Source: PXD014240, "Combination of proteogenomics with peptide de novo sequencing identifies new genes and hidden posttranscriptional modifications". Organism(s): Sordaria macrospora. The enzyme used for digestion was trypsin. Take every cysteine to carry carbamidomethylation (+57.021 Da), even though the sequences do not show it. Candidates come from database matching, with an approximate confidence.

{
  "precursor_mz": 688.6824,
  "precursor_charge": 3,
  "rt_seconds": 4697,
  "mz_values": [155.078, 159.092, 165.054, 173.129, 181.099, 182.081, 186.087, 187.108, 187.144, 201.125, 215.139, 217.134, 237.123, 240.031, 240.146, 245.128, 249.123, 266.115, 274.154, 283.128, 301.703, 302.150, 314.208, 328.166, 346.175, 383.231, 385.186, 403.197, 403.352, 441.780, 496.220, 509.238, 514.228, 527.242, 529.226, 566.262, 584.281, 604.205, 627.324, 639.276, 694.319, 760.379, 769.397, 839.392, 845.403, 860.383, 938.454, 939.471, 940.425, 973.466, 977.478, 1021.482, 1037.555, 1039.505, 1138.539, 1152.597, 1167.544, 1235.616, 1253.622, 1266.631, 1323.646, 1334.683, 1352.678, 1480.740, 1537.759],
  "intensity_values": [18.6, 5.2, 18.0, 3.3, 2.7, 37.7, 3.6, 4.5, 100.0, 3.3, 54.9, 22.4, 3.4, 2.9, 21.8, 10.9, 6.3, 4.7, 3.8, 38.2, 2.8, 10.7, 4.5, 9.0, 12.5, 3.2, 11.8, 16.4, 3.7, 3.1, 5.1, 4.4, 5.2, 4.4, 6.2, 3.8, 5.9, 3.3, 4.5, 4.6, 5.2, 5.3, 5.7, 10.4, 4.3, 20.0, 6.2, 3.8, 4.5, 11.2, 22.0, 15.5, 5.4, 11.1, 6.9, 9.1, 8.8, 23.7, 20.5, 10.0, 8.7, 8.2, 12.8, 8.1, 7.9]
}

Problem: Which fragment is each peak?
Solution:
182.081 y1 +Y
283.128 y2 +T
527.242 y4 +PF
584.281 y5 +G
215.139 b2 +TL
314.208 b3 +V
1037.555 b10
1152.597 b11 +D
1253.622 b12 +T
627.324 b12^2
1480.740 b14 +VQ
1537.759 b15 +G
769.397 b15^2
509.238 y4-18
566.262 y5-18
694.319 y6-18
973.466 y18-17^2
383.231 b4-18
1235.616 b12-18
1334.683 b13-18
760.379 b15-18^2
187.144 a2
173.129 internal SI-28
186.087 internal QG
187.108 internal VS
201.125 internal SI
217.134 internal PF-28
245.128 internal PF
249.123 internal FT
302.150 internal GPF
328.166 internal PFT-18
346.175 internal PFT
403.197 internal GPFT

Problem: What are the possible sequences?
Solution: TLVSIGTHDLDTVQGPFTY, probability 99%

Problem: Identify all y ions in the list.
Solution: y1, y2, y4 and y5.

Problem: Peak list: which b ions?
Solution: b2, b3, b10, b11, b12, b14 and b15.